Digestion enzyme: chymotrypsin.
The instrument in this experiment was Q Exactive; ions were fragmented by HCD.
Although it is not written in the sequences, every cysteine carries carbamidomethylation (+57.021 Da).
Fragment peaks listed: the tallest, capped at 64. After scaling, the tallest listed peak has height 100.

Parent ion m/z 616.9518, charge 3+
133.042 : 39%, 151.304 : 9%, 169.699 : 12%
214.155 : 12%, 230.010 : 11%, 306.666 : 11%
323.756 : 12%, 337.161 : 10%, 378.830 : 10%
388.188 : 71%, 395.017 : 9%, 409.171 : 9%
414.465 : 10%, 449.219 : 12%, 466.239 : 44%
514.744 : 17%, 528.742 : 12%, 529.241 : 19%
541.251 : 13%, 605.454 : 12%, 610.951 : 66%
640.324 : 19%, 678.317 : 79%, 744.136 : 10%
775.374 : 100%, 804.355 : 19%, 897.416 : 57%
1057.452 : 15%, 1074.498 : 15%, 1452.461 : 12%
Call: QLCRVQECPPDGRSF, 90%
Chemical formula: C76H121N25O25S2; Intensity explained: 79%; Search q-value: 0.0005; Source protein: ADAMTS-like protein 2 (Adamtsl2, Q7TSK7); Neutral mass: 1847.834 Da; Order taken from the database: Q1-L2, C3-C8, P10-D11, G12-F15
Peak labels: 466.239: y4; 678.317: y6; 775.374: y7; 388.188: y7²⁺; 804.355: y13²⁺; 1074.498: b8; 449.219: y4-NH3; 541.251: b4-NH3; 640.324: b5-NH3; 897.416: b7-NH3; 1057.452: b8-NH3; 528.742: b8-H2O²⁺; 529.241: b8-NH3²⁺; 214.155: a2; 610.951: parent-H2O³⁺; 133.042: Imm-C(cam)